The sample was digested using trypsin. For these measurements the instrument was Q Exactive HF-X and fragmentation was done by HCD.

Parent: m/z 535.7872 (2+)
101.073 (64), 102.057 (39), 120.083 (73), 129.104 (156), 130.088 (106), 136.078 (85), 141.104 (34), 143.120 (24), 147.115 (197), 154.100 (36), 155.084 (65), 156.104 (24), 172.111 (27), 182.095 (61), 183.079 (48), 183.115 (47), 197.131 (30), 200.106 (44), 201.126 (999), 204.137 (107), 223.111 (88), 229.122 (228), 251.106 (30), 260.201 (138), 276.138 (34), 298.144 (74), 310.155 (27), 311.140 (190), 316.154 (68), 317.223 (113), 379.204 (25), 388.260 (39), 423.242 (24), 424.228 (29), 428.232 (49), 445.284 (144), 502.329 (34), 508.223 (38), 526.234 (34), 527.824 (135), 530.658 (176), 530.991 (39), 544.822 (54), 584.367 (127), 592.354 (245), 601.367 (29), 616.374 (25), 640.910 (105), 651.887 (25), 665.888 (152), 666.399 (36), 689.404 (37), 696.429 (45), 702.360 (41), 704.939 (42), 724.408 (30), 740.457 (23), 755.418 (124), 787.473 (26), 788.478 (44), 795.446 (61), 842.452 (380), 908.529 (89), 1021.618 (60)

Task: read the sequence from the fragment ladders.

At charge 2+, a precursor m/z of 535.7872 gives a neutral mass of 1069.560 Da.

The y ions, taken from the C-terminus, build up from water plus a proton (19.018):
y1 147.115: +128.097 = K
y2 204.137: +57.022 = G
y3 317.223: +113.086 = L/I
y4 388.260: +71.037 = A
y5 445.284: +57.024 = G
y6 592.354: +147.070 = F
y7 755.418: +163.064 = Y
y8 842.452: +87.034 = S
Step from the last y ion to MH+: 228.12 = a gap that fits D + L/I, or E + V (order open)

Starting from a proton (1.007), the b series reads from the N-terminus:
b2 229.122: +228.115 = a gap that fits D + L/I, or E + V (order open)
b3 316.154: +87.032 = S

Combined: <gap 228.115>SYFGALGK. These steps give only the mass of each gap. Any L could be I.

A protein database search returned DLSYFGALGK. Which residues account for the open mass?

Gap 228.115 -> DL (228.111)
The whole peptide comes to 1069.544 Da, against 1069.560 measured.

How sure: 99%
Peak labels: 201.13 -> a2, 842.45 -> y8, 592.35 -> y6, 229.12 -> b2, 147.12 -> y1, 129.10 -> y1-18, 445.28 -> y5, 755.42 -> y7, 317.22 -> y3, 204.14 -> y2, 130.09 -> y1-17, 223.11 -> SY-28 internal, 136.08 -> imm(Y), 298.14 -> b3-18, 120.08 -> imm(F), 316.15 -> b3, 388.26 -> y4, 276.14 -> FGA internal, 251.11 -> SY internal